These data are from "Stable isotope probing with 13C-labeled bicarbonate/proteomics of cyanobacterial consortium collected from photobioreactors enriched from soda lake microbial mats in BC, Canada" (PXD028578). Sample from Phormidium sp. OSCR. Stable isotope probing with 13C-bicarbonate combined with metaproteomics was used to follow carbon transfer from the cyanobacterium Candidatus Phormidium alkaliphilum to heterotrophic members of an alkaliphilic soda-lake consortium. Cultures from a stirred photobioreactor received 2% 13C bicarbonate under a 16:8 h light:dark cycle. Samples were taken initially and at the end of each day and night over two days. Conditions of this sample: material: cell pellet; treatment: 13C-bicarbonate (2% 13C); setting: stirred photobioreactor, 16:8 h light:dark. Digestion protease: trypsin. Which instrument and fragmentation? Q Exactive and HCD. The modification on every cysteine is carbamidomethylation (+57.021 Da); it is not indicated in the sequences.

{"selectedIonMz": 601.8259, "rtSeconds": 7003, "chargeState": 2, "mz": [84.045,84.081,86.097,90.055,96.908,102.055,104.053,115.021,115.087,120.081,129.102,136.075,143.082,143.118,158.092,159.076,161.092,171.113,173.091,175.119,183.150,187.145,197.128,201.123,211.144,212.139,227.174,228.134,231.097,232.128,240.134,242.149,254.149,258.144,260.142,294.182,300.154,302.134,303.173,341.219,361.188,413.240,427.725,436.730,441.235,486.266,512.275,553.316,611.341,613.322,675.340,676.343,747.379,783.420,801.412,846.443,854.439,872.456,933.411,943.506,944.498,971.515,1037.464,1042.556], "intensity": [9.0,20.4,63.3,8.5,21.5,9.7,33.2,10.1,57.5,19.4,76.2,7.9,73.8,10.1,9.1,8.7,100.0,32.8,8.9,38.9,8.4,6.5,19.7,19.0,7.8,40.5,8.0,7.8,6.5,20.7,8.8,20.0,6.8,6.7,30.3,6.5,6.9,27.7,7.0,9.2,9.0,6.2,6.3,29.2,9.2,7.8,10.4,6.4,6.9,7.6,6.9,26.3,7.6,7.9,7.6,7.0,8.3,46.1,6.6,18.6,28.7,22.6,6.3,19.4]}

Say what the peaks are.
ion	m/z
y1	90.055
y2	161.092
y3	232.128
y10	943.506
b2	260.142
b3	361.188
b7	801.412
b8	872.456
b8^2	436.730
b9	971.515
b9^2	486.266
b10	1042.556
y2-H2O	143.082
b5-H2O	553.316
b7-H2O	783.420
b8-H2O	854.439
b8-H2O^2	427.725
int. AVA	242.149
int. EAV	300.154
int. TEA	302.134
int. TPLT	413.240
int. PLTE	441.235
int. PLTEAV	611.341
imm. E-H2O	84.045
imm. K-NH3	84.081
imm. L/I	86.097
imm. E	102.055
imm. M	104.053

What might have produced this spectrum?
MKTPLTEAVAAA
Est. probability: 99%